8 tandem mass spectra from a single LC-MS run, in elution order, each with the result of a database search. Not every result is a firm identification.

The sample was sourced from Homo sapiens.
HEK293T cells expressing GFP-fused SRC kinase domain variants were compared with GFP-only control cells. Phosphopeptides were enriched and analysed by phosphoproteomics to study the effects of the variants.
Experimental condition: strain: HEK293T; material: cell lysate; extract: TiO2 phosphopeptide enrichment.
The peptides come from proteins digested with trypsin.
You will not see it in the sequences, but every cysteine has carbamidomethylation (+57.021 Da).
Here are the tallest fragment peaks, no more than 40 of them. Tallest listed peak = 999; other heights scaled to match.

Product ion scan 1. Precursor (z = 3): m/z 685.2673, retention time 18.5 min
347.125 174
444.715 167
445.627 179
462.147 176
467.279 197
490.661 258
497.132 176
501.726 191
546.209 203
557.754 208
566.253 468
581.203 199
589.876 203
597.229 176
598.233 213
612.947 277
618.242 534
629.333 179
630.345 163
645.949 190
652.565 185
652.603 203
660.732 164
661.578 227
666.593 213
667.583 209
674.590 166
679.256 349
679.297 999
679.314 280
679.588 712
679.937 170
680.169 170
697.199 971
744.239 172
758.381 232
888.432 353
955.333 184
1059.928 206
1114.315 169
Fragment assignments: 629.33: y4; 758.38: y5; 501.73: y7++; 566.25: y8++; 679.30: y10++; 618.24: y13+++; 697.20: b5; 462.15: b7++; 680.17: b5-NH3; 652.60: precursor-H3PO4+++; 679.26: precursor-H2O+++; 679.59: precursor-NH3+++
Candidate: SNHY(ph)DPEEDEEYYRK
How sure: leaning, 80%
Other contenders: S(ph)NHYDPEEDEEYYRK - doubtful, 10%
These differ only in where the modification sits.

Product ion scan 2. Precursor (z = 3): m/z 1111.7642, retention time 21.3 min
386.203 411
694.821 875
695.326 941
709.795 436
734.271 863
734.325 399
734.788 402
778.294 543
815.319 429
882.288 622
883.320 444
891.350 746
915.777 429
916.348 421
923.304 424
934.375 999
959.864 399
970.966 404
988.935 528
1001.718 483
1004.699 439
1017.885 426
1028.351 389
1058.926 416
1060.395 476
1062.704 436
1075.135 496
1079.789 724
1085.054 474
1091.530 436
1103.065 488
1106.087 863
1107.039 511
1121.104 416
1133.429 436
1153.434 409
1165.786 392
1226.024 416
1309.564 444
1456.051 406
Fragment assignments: 883.32: y6; 734.27: y14++; 916.35: y17++; 959.86: y18++; 1060.40: y20++; 1133.43: y21-NH3++; 1058.93: b21-H2O++; 1106.09: precursor-NH3+++
Candidate: GYNHGQGSYSYSNSYNSPGGGGGSDYNY(ph)ESK
How sure: doubtful, 35%
Other contenders: GYNHGQGSYSYSNSYNSPGGGGGSDY(ph)NYESK - doubtful, 25%
These differ only in where the modification sits.

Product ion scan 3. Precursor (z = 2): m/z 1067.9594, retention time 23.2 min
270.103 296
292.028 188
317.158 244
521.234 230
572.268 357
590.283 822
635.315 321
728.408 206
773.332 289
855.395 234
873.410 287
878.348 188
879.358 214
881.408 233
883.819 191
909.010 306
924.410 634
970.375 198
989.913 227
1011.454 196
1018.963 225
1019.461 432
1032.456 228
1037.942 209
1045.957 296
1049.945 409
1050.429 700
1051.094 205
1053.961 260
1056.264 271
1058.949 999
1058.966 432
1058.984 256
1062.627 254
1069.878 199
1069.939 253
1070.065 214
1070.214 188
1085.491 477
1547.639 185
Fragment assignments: 635.32: y7; 878.35: y8; 1050.43: y10; 773.33: y14++; 924.41: y17++; 1032.46: y19++; 590.28: b6; 873.41: b8; 1085.49: b10; 572.27: b6-H2O; 855.40: b8-H2O; 1018.96: precursor-H3PO4++; 1058.95: precursor-H2O++; 1019.46: precursor-H3PO4++ M+1
Candidate: ASESSKPWPDATY(ph)GTGSASR
How sure: fairly confident, 90%
Modified residues: phosphorylation on Y13
Theoretical neutral mass: 2133.9004 Da
Intensity explained: 49%
Residues the ladder does not order: S2-E3, S4-K6, P7-W8, P9-D10, A11-T12, G14-R20

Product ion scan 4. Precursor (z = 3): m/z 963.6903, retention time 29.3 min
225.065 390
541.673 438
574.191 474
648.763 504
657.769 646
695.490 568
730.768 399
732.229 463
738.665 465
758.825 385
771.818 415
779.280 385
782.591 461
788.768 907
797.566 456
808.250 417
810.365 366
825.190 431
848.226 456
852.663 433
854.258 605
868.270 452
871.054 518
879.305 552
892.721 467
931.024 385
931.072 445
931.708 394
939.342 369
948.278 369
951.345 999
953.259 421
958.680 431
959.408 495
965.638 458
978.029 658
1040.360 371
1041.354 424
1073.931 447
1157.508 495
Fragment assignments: 810.37: y7; 657.77: y11++; 771.82: y13++; 574.19: b4; 868.27: b13++; 1040.36: b16++; 648.76: y11-H2O++; 931.02: precursor-H3PO4+++
Candidate: SKDY(ph)DVY(ph)SDNDICSQESEDNFAK
How sure: doubtful, 20%
Other contenders: SKDY(ph)DVYSDNDICS(ph)QESEDNFAK - doubtful, 10%; SKDYDVY(ph)SDNDICS(ph)QESEDNFAK - doubtful, 10%
These differ only in where the modification sits.

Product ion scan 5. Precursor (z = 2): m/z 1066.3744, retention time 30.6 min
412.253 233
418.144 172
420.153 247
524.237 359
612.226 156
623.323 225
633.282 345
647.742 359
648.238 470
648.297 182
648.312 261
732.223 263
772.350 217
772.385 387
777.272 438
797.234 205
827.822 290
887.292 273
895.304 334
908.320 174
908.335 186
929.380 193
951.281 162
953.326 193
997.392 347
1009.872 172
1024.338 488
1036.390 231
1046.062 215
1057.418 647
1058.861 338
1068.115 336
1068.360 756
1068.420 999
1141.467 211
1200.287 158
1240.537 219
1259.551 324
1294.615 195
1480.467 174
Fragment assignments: 418.14: y2; 648.24: y4; 777.27: y5; 908.32: y6; 1480.47: y10; 895.30: b6; 1024.34: b7; 732.22: y10-NH3++
Candidate: VMEYEY(ph)EAEMEETY(ph)R
How sure: fairly confident, 95%
Modified residues: phosphorylation on Y6 and phosphorylation on Y14
Theoretical neutral mass: 2130.7241 Da
Intensity explained: 21%
Residues the ladder does not order: V1-E5, A8-E9, E12-T13, Y14-R15

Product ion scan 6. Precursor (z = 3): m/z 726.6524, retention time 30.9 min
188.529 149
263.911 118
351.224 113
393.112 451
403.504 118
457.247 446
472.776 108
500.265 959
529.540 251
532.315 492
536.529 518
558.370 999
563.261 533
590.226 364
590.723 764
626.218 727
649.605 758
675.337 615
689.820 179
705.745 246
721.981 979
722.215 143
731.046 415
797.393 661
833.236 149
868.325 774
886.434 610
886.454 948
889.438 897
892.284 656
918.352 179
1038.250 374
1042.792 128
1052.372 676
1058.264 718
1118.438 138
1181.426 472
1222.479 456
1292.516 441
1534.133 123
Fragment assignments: 675.34: y5; 886.43: y7; 500.27: y8++; 590.23: b9++
Candidate: REDESYGY(ph)VLPNHM(ox)MLK
How sure: doubtful, 35%
Other contenders: REDESY(ph)GYVLPNHM(ox)MLK - doubtful, 25%
These differ only in where the modification sits.

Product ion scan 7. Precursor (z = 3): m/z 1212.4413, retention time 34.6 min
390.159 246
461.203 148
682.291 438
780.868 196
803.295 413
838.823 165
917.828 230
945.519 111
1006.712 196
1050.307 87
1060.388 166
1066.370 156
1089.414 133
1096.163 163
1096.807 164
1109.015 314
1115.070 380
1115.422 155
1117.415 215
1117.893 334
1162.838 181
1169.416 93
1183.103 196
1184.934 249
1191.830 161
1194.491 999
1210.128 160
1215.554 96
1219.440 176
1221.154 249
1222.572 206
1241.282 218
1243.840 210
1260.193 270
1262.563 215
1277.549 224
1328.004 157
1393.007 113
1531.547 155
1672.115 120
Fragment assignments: 803.30: y13++; 838.82: y14++; 1066.37: y17++; 1672.12: y28++; 1115.07: y28+++; 390.16: b3; 461.20: b4
Candidate: (ac)-SYPADDYESEAAYDPY(ph)AYPSDY(ph)DMHTGDPK
How sure: doubtful, 10%
Other contenders: (ac)-SYPADDYESEAAYDPY(ph)AY(ph)PSDYDMHTGDPK - doubtful, 10%; (ac)-SYPADDY(ph)ESEAAYDPYAY(ph)PSDYDMHTGDPK - doubtful, 5%; (ac)-SYPADDY(ph)ESEAAYDPYAYPSDY(ph)DMHTGDPK - doubtful, 5%
These differ only in where the modification sits.

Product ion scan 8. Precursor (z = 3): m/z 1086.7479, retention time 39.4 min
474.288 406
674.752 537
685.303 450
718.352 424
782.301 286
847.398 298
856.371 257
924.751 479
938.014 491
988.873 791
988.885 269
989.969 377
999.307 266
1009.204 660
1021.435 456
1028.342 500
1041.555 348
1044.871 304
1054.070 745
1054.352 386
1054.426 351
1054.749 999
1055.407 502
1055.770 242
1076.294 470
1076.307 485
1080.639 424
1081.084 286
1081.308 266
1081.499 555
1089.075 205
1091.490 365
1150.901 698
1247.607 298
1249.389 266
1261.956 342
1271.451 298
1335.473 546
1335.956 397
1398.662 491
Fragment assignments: 474.29: y3; 718.35: y5; 847.40: y6; 1335.47: b22++; 1261.96: b21-H2O++; 1054.07: precursor-H3PO4+++; 1081.08: precursor-NH3+++
Candidate: TEQDHYETDY(ph)TTGGESCDELEEDWIR
How sure: doubtful, 20%
Other contenders: TEQDHYETDYTTGGES(ph)CDELEEDWIR - doubtful, 15%; TEQDHY(ph)ETDYTTGGESCDELEEDWIR - doubtful, 15%
These differ only in where the modification sits.